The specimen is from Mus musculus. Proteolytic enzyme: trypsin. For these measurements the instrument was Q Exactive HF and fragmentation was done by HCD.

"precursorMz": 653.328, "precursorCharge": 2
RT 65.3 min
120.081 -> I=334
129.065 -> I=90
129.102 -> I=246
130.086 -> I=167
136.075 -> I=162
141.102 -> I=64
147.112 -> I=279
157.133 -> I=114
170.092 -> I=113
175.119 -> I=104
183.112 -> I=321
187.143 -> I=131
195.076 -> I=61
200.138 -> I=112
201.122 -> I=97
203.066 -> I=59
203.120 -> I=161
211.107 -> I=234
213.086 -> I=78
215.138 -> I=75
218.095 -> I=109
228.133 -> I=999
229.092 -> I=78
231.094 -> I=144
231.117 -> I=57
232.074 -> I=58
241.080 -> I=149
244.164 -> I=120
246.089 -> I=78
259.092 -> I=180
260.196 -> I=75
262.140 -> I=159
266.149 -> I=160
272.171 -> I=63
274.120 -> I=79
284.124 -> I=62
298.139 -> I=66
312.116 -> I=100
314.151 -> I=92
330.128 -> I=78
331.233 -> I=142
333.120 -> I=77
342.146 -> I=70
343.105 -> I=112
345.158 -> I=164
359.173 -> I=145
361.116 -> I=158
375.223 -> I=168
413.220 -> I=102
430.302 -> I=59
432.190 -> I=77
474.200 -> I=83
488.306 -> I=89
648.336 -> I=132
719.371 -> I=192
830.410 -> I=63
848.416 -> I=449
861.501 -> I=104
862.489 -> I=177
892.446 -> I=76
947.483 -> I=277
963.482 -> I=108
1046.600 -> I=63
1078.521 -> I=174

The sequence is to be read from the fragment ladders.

With a charge of 2+, the precursor at m/z 653.328 amounts to 1304.641 Da as a neutral molecule.

With water plus a proton (19.018) as the starting point, the y ladder from the C-terminus reads:
y1 147.112: +128.094 = K
y2 262.140: +115.028 = D
y3 375.223: +113.083 = L/I
y4 488.306: +113.083 = L/I
y5 648.336: +160.030 = C(+57.02)
y6 719.371: +71.035 = A
y7 848.416: +129.045 = E
y8 947.483: +99.067 = V
y9 1078.521: +131.038 = M
Step from the last y ion to MH+: 227.13 = perhaps A + R, or L/I + N, or Q + V (order unknown)

b series | from N-terminus | start H+ (1.007):
b2 228.133: +227.126 = perhaps A + R, or L/I + N, or Q + V (order unknown)
b3 359.173: +131.040 = M

Together the steps give [gap 227.126]MVEAC[+57.0215]LLDK, with each open stretch written as its mass. I and L are not distinguished.

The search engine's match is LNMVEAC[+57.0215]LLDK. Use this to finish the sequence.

- LN: calculated 227.127, observed 227.126
The peptide's calculated mass is 1304.647 Da.

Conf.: near certain
Ions assigned: 147.112 [y1], 262.140 [y2], 375.223 [y3], 488.306 [y4], 648.336 [y5], 719.371 [y6], 848.416 [y7], 947.483 [y8], 1078.521 [y9], 228.133 [b2], 359.173 [b3], 129.102 [y1-H2O], 130.086 [y1-NH3], 830.410 [y7-H2O], 211.107 [b2-NH3], 342.146 [b3-NH3], 200.138 [a2], 203.120 [internal MV-CO], 218.095 [internal NM-CO], 231.117 [internal MV], 232.074 [internal AC[+57.0215]], 246.089 [internal NM], 274.120 [internal C[+57.0215]L], 343.105 [internal EAC[+57.0215]-H2O], 345.158 [internal NMV], 361.116 [internal EAC[+57.0215]], 474.200 [internal NMVE]